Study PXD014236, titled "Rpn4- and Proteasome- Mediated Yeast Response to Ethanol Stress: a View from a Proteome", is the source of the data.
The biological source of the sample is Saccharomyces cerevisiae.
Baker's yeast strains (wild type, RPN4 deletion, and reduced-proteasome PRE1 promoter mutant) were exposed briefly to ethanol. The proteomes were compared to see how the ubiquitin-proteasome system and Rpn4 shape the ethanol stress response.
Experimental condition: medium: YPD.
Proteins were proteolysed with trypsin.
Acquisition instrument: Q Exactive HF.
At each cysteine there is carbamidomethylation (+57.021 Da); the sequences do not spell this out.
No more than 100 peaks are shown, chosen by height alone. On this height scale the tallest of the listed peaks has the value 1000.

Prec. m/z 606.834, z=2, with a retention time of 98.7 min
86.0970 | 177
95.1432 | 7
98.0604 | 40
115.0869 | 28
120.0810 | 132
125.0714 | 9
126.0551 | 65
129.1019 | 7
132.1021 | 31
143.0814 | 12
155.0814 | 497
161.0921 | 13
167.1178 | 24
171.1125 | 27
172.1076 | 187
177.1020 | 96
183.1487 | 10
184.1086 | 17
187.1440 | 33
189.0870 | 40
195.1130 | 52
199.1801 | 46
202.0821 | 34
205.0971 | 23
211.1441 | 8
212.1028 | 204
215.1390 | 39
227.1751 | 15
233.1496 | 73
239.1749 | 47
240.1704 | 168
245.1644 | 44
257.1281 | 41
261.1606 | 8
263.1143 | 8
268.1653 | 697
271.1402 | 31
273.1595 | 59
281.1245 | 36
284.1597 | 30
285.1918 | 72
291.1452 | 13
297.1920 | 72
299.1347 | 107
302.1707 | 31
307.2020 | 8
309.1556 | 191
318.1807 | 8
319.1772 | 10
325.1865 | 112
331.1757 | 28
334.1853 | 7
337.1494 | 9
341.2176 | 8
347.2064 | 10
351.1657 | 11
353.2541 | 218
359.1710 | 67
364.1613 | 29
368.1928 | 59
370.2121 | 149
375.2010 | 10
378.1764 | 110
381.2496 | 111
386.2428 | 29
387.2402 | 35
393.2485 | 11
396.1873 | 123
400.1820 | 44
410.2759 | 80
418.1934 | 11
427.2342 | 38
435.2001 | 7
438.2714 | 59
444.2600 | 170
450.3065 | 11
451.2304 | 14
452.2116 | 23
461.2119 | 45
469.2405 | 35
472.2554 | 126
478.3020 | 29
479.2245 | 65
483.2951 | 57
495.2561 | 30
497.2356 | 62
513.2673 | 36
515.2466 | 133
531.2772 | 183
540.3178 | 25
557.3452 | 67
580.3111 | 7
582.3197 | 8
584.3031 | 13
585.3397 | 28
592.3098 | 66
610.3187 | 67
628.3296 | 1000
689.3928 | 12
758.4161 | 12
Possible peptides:
#1 GFPGLIPPNSTL - confident, 99%
Mods: none
Elemental formula: C57H89N13O16
Matched intensity: 51%
Bond coverage: 7 of 11
Peak assignments: y6 = 628.33, int(PGL) = 268.17, int(PPN) = 309.16, y5 = 531.28, imm(L/I) = 86.10, a5 = 444.26, imm(F) = 120.08, b5 = 472.26, int(PPNS) = 396.19, int(PGLI) = 381.25, int(PNS) = 299.13, a2 = 177.10, y2 = 233.15, a6 = 557.35, y6-18 = 610.32, b4 = 359.17, int(PPNST) = 497.24, int(PNST) = 400.18, y2-18 = 215.14, int(PNS-18) = 281.12, y5-18 = 513.27, y3-18 = 302.17, y1 = 132.10, int(PGLIP) = 478.30, b6 = 585.34, a4 = 331.18, b2 = 205.10